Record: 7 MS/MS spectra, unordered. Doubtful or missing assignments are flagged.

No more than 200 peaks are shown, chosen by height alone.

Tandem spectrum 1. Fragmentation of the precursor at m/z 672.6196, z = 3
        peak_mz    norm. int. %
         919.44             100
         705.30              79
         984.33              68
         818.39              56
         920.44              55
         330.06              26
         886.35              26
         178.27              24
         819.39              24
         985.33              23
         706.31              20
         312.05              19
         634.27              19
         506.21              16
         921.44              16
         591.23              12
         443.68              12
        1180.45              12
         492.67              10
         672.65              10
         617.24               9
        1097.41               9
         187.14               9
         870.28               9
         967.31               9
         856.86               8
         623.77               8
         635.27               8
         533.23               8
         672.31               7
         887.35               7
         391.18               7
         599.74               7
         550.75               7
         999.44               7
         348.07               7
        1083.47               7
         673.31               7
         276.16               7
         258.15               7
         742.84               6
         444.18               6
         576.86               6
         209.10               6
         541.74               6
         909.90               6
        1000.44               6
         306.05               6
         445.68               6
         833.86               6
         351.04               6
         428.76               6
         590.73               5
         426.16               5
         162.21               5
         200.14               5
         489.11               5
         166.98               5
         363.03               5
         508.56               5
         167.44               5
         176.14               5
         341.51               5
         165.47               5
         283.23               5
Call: KDTDS[Phospho]ENNITIAQDDEK
Confidence: likely
Also possible: KDT[Phospho]DSENNITIAQDDEK, long shot
Marked peaks, assuming the first:
y2-H2O 258.15
y2 276.16
y3 391.18
b8-H3PO4++ 443.68
b8-H3PO4++ isotope 444.18
b8++ 492.67
y4 506.21
b10-H3PO4++ 550.75
b10-H2O++ 590.73
b10++ 599.74
y5-NH3 617.24
y5 634.27
y5 isotope 635.27
y6 705.30
y6 isotope 706.31
y7 818.39
y7 isotope 819.39
b7 870.28
b8-H3PO4 886.35
b8-H3PO4 isotope 887.35
y8 919.44
y8 isotope 920.44
y8 2nd isotope 921.44
b8-NH3 967.31
b8 984.33
b8 isotope 985.33
b9-H3PO4 999.44
b9-H3PO4 isotope 1000.44
b9 1097.41
b10-H2O 1180.45

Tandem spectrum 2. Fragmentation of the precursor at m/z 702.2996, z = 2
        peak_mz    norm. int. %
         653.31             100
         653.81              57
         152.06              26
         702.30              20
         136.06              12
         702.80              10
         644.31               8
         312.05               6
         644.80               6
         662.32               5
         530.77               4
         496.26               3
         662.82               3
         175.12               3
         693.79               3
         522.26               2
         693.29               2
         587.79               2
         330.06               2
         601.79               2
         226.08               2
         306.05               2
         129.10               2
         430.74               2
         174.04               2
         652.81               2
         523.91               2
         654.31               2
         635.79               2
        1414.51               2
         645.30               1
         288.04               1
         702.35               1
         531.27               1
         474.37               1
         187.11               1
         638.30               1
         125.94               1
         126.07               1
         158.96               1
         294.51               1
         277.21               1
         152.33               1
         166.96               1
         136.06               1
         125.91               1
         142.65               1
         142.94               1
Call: not identified

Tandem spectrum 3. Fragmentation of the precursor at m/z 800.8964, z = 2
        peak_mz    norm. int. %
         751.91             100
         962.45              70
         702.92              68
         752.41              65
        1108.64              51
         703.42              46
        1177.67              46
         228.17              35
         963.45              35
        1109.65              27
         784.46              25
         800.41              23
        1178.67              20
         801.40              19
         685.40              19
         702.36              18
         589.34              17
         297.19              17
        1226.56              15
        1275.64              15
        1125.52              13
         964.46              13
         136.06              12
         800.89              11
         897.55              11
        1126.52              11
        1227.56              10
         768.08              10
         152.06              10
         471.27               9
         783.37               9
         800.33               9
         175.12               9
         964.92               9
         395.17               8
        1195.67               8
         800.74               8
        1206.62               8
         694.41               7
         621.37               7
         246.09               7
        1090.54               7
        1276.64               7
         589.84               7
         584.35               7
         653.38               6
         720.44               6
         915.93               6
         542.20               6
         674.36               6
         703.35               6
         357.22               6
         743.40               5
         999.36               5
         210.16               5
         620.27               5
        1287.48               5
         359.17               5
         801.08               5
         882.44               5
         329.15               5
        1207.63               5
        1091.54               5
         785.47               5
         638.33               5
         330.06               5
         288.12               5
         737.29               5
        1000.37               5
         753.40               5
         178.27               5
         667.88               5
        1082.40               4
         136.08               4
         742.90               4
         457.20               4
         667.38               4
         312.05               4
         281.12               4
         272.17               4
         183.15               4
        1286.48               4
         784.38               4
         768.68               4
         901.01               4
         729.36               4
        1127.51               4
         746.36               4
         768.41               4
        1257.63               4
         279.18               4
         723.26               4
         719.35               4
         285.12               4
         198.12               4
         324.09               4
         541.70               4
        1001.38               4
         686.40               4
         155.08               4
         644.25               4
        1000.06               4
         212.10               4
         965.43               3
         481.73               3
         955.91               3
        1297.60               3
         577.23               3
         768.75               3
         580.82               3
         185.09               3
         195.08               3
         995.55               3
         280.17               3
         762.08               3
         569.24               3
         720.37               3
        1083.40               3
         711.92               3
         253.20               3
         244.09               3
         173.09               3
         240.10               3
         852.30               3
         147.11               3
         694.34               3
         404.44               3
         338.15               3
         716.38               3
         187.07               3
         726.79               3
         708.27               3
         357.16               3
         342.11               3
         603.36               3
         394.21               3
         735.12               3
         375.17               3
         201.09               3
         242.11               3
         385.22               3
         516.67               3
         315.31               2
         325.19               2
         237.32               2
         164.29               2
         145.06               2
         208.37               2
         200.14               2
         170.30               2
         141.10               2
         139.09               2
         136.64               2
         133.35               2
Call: VKS[Phospho]PNIVTLNIS[Phospho]R
Confidence: near certain
Also possible: none
Marked peaks:
y1 175.12
b2-H2O 210.16
int. PN 212.10
b2 228.17
b3-H3PO4 297.19
int. PNI 325.19
y2 342.11
y3-H3PO4 357.22
b3 395.17
y4-H3PO4 471.27
y4 569.24
y5-H3PO4 584.35
b6-H3PO4 621.37
y11-H3PO4++ 638.33
y6-H3PO4 685.40
y6-H3PO4 isotope 686.40
b6 719.35
b7-H3PO4 720.44
parent-H3PO4++ 751.91
parent-H3PO4++ isotope 752.41
y6 783.37
y6 isotope 784.38
y7-H3PO4 784.46
y7-H3PO4 isotope 785.47
parent++ 800.89
parent++ isotope 801.40
y7 882.44
y8-H3PO4 897.55
y10-H3PO4 1108.64
y10-H3PO4 isotope 1109.65
y10 1206.62
y10 isotope 1207.63
y11-H3PO4 1275.64
y11-H3PO4 isotope 1276.64

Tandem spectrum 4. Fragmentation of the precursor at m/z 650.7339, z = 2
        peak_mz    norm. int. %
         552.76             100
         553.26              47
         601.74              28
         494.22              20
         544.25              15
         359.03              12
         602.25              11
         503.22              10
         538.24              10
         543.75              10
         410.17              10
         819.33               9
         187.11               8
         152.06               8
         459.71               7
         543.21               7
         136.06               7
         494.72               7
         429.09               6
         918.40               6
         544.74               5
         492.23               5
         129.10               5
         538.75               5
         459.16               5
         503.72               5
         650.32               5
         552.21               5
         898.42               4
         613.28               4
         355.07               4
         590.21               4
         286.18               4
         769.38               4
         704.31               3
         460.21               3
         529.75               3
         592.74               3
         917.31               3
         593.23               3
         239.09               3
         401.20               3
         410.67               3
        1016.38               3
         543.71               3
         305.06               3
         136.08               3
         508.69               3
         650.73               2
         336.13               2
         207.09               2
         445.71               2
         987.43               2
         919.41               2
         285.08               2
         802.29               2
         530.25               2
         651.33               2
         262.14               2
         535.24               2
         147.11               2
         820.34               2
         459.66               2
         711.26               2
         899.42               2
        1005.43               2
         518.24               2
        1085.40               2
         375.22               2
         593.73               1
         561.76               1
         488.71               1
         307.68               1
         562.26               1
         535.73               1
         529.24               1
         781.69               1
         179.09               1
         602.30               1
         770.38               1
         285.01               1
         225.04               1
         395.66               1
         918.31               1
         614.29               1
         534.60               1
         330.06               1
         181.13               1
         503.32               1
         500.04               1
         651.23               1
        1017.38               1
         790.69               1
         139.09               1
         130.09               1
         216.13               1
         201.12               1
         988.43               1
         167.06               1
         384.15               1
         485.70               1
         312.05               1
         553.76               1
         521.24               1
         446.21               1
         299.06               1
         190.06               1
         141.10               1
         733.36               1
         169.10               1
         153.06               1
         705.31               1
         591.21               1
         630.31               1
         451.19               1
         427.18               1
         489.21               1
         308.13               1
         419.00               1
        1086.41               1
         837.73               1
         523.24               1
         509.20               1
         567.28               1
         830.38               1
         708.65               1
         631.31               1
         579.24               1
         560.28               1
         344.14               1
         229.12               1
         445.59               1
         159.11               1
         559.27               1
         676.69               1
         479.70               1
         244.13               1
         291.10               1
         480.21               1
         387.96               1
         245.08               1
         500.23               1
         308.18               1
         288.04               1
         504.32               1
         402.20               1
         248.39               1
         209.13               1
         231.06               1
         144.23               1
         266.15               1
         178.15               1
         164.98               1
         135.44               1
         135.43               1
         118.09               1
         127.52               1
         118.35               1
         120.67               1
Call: S[Phospho]HERPDDVS[Phospho]V
Confidence: near certain
Also possible: none
Marked peaks:
y1 118.09
y2-H3PO4 187.11
b2-H3PO4 207.09
y2 285.08
y3-H3PO4 286.18
b2 305.06
b3-H3PO4 336.13
y3 384.15
y4-H3PO4 401.20
y4-H3PO4 isotope 402.20
b7-H3PO4++ 410.17
b7-H3PO4++ isotope 410.67
int. PDDV 427.18
b7++ 459.16
b7++ isotope 459.66
b8-H3PO4++ 459.71
b8-H3PO4++ isotope 460.21
b4-H3PO4 492.23
b8++ 508.69
b8++ isotope 509.20
y9-H3PO4++ 518.24
b9-H3PO4++ 543.21
b9-H3PO4++ isotope 543.71
b4 590.21
b4 isotope 591.21
parent-H3PO4++ 601.74
parent-H3PO4++ isotope 602.25
y6-H3PO4 613.28
y6-H3PO4 isotope 614.29
parent++ 650.73
parent++ isotope 651.23
b6-H3PO4 704.31
b6-H3PO4 isotope 705.31
y6 711.26
y7-H3PO4 769.38
y7-H3PO4 isotope 770.38
b6 802.29
b7-H3PO4 819.33
b7-H3PO4 isotope 820.34
y8-H3PO4 898.42
y8-H3PO4 isotope 899.42
b7 917.31
b7 isotope 918.31
b8-H3PO4 918.40
b8-H3PO4 isotope 919.41
b8 1016.38
b8 isotope 1017.38
b9-H3PO4 1085.40
b9-H3PO4 isotope 1086.41

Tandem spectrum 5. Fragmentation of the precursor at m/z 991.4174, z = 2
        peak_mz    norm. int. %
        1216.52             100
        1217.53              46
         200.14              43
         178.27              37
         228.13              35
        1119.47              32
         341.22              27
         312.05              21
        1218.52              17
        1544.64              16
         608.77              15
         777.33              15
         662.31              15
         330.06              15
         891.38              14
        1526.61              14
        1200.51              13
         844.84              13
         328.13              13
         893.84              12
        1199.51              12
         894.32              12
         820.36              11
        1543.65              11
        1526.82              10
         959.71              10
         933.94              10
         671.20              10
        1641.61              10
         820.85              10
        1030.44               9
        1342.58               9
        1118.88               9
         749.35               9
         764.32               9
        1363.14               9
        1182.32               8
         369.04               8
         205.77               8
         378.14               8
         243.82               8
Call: no reliable match

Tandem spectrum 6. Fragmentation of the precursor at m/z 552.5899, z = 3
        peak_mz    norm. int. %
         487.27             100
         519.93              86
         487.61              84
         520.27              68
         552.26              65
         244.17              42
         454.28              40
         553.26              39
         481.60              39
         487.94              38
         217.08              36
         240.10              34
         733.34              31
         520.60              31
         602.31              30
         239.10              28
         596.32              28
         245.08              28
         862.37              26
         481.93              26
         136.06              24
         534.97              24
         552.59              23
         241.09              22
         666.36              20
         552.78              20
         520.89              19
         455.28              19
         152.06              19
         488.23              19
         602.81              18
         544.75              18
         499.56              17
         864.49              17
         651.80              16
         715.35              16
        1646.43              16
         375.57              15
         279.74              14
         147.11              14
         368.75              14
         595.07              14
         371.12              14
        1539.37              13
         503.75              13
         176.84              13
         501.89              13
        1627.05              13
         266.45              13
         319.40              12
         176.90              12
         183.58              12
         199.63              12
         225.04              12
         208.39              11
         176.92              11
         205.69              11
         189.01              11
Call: not identified

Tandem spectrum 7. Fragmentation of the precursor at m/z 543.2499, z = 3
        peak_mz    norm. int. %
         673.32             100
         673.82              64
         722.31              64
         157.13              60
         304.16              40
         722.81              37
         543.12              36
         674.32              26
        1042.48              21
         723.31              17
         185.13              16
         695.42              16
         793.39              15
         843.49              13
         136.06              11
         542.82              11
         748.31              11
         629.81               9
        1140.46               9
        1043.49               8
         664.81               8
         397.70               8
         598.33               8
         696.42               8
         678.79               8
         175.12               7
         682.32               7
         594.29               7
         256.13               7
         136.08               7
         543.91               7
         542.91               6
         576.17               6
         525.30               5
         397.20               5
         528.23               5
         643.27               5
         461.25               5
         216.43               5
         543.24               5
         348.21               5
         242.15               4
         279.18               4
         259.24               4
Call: none found

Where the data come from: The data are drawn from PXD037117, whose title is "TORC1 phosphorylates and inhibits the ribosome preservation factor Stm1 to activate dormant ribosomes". Species in the dataset: Saccharomyces cerevisiae and Homo sapiens. Analysis was carried out on Orbitrap Fusion Lumos.